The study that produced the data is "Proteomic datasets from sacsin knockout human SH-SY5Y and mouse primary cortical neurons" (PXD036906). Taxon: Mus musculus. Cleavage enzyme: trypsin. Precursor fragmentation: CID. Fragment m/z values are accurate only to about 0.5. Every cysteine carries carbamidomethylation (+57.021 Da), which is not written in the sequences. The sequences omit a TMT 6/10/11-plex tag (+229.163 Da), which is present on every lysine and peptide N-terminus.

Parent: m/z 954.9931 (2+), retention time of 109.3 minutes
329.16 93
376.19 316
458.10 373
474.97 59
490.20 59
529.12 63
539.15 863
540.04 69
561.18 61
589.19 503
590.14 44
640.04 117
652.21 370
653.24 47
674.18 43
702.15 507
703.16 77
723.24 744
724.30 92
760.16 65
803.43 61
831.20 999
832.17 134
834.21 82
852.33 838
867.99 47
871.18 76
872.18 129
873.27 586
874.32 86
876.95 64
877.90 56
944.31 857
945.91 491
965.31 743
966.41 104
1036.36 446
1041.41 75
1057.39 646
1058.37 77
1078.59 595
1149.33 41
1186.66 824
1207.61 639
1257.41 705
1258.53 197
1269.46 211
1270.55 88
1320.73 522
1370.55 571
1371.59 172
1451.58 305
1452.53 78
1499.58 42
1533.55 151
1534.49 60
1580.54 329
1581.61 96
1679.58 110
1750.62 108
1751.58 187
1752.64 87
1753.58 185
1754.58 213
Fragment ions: 490.20 b2+, 539.15 y4+, 540.04 y4+ M+1, 561.18 a3+, 589.19 b3+, 590.14 b3+ M+1, 640.04 y5+, 760.16 b5+, 867.99 y7+, 873.27 b6+, 874.32 b6+ M+1, 945.91 prec-H2O++, 1036.36 y9+, 1041.41 b8+, 1149.33 y10+, 1269.46 b10+, 1270.55 b10+ M+1, 1320.73 y12+, 1370.55 b11+, 1371.59 b11+ M+1, 1499.58 b12+
Assignment: LFVGNLPADITEDEF [0.98]
Formula: C85[13C]4H134N17[15N]O28; Precursor error: -0.2 ppm; Matched intensity: 29%; Backbone bonds with an ion: 8 of 14; Precursor neutral mass: 1907.972 Da; Cleavage: one end was not made by the enzyme